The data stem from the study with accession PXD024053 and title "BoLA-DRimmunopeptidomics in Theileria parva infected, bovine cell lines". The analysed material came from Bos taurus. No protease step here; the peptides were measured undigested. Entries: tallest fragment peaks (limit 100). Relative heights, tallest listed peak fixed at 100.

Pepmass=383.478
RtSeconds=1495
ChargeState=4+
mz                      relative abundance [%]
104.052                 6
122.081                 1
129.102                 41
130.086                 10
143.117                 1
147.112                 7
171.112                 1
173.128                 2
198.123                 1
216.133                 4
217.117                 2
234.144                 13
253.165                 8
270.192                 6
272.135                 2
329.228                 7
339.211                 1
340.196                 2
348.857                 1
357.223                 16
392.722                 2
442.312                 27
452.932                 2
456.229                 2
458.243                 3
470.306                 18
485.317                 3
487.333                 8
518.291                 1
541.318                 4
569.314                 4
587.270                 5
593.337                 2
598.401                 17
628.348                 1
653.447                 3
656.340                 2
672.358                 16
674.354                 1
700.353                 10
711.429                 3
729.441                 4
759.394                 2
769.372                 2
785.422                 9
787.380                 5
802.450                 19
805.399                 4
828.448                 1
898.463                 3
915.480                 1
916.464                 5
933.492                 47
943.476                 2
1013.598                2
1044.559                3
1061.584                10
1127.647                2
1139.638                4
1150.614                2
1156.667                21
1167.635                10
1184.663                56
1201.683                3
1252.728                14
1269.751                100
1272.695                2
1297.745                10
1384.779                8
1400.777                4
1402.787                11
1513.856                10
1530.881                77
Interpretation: LRSLKMQRNGISK
Probability: 99%
Could also be: nothing close
Modifications: none
Theoretical neutral mass: 1529.8824 Da
Cleavages seen: 10 of 12
Protein match: Leucine-rich repeats and immunoglobulin-like domains protein 2 (LRIG2, E1BIT3)
Organism: Bos taurus
Observed mass: 1529.883 Da
Stretches of unproven order: L1-R2, Q7-R8
Annotation: 104.05 [imm M]; 129.10 [y1-H2O]; 130.09 [y1-NH3]; 143.12 [int. GI-CO]; 147.11 [y1]; 171.11 [int. GI]; 216.13 [y2-H2O]; 217.12 [y2-NH3]; 234.14 [y2]; 253.17 [b2-NH3]; 270.19 [b2]; 329.23 [a3]; 339.21 [b3-H2O]; 340.20 [b3-NH3]; 357.22 [b3]; 392.72 [y7-H2O^2]; 442.31 [a4]; 456.23 [int. QRNG]; 458.24 [y8-H2O^2]; 470.31 [b4]; 485.32 [int. RSLK]; 518.29 [y5]; 598.40 [b5]; 711.43 [b6-H2O]; 729.44 [b6]; 785.42 [y7-NH3]; 802.45 [y7]; 915.48 [y8-H2O]; 916.46 [y8-NH3]; 933.49 [y8]; 1013.60 [b8]; 1044.56 [y9-NH3]; 1061.58 [y9]; 1127.65 [b9]; 1156.67 [y10-H2O]; 1167.64 [b10-NH3]; 1184.66 [b10]; 1269.75 [a11]; 1297.75 [b11]; 1384.78 [b12]; 1400.78 [y12-NH3]; 1530.88 [precursor]